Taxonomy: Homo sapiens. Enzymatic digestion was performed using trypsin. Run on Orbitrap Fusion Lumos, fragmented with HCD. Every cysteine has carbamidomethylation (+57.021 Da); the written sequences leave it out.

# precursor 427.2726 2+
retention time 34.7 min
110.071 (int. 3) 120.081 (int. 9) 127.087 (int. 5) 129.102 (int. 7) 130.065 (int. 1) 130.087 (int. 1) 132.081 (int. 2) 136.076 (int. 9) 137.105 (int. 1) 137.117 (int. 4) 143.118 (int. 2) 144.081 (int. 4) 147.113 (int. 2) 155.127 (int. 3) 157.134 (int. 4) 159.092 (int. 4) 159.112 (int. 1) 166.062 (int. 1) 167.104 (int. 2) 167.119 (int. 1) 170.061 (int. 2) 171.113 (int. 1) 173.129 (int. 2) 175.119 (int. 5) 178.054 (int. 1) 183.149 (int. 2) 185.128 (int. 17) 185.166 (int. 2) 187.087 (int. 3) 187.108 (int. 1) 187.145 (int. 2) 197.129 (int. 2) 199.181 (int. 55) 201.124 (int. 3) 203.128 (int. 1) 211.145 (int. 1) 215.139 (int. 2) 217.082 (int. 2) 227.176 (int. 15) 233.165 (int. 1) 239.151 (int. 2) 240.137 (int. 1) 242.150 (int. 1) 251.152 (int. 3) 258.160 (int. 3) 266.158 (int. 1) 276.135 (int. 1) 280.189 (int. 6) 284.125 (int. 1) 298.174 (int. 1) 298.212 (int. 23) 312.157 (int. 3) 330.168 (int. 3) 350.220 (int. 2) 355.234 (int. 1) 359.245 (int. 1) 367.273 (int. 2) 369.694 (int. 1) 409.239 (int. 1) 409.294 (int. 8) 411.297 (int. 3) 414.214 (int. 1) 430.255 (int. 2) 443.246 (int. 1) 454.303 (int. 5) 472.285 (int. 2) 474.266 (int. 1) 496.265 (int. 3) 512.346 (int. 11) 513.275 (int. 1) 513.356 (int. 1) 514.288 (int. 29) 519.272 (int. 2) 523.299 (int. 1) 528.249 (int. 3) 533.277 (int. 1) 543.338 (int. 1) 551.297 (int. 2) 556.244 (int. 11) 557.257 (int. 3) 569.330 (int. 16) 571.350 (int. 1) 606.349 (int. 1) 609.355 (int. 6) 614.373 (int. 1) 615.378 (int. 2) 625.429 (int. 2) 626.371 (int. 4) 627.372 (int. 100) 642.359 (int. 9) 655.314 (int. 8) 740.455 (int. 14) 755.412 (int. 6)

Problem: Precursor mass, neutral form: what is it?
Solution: The calculation (m/z − 1.00728) × 2 returns 852.531 Da.

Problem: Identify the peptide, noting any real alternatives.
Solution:
1. LIISELR(+10.01) 98%

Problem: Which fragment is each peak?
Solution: 167.119 [y1-H2O] | 173.129 [int(IS-CO)] | 185.128 [y1] | 199.181 [a2] | 201.124 [int(IS)] | 217.082 [int(SE)] | 227.176 [b2] | 298.212 [y2] | 312.157 [int(ISE-H2O)] | 330.168 [int(ISE)] | 514.288 [y4] | 627.372 [y5] | 740.455 [y6]